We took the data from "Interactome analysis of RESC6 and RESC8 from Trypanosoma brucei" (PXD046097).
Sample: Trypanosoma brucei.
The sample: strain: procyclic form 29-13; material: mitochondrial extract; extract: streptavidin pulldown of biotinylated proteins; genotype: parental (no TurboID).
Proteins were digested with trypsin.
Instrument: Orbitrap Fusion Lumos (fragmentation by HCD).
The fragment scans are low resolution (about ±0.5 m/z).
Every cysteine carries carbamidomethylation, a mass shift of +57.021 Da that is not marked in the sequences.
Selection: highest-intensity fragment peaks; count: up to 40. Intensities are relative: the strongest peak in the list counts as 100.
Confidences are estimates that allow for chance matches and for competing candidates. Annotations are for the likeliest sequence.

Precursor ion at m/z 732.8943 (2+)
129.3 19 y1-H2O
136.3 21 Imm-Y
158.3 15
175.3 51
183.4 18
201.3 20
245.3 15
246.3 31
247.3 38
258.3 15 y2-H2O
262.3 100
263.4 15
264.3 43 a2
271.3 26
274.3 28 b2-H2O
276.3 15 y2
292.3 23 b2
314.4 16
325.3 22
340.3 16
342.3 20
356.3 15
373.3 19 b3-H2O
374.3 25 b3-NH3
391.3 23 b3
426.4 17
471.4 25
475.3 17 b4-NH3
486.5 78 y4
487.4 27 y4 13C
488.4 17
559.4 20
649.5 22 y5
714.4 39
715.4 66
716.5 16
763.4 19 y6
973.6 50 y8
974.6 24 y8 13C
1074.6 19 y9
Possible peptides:
1) QYVTPLNYPLEK - 99%
Modified residues: none
Chemical formula: C69H105N15O20
Precursor error: +5.5 ppm
Matched intensity: 44%
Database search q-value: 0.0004
Neutral mass: 1463.774 Da